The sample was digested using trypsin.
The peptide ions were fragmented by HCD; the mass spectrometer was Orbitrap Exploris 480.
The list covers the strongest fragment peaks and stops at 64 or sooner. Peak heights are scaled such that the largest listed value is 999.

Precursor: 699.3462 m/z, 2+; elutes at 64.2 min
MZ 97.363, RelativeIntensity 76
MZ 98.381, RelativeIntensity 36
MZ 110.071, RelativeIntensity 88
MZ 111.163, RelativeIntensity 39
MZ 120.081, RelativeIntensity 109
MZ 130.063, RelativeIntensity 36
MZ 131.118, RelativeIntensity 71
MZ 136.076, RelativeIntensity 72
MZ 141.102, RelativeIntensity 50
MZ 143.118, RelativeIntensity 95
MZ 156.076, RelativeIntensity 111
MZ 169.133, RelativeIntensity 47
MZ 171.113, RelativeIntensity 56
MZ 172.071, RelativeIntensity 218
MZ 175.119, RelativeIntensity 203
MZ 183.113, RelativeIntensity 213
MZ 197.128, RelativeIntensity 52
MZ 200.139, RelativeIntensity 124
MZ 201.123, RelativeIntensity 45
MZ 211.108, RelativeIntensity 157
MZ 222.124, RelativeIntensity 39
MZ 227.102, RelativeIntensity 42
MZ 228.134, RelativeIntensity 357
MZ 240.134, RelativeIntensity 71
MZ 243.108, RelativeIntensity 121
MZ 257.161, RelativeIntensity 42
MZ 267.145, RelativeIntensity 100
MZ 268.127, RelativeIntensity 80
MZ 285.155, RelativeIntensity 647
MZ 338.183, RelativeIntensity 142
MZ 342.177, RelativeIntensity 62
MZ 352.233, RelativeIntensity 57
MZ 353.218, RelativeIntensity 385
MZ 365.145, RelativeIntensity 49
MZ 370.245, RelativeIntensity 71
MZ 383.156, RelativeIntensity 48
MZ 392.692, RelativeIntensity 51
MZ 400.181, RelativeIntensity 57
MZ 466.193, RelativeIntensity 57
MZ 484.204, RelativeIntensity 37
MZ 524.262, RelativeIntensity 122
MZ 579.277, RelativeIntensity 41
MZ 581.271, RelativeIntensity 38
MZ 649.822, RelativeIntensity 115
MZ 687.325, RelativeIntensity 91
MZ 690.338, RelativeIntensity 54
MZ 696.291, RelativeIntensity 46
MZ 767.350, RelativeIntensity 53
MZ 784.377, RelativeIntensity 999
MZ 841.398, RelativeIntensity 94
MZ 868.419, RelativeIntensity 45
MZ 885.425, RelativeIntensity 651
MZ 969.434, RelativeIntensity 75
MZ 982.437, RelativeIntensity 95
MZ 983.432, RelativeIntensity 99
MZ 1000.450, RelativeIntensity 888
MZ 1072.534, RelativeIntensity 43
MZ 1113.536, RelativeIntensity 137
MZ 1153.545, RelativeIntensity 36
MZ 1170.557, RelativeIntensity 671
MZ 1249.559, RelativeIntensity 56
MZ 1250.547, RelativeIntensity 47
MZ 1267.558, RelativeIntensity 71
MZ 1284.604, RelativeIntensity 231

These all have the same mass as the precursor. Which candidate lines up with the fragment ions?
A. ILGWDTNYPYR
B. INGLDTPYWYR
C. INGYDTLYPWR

B. Matches (b and y ions) = 3 for A, 13 for B and 6 for C.

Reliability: firm
Assigned peaks:
- y1, 175.119
- y2, 338.183
- y3, 524.262
- y4, 687.325
- y5, 784.377
- y5²⁺, 392.692
- y6, 885.425
- y7, 1000.450
- y8, 1113.536
- y9, 1170.557
- y10, 1284.604
- b2, 228.134
- b3, 285.155
- y5-NH3, 767.350
- y7-H2O, 982.437
- y7-NH3, 983.432
- b2-NH3, 211.108
- b3-H2O, 267.145
- b3-NH3, 268.127
- a2, 200.139
- a3, 257.161
- prec-H2O²⁺, 690.338
- internal-GL-CO, 143.118
- internal-GL, 171.113
- internal-NG, 172.071
- internal-NGLD, 400.181
- immonium Y, 136.076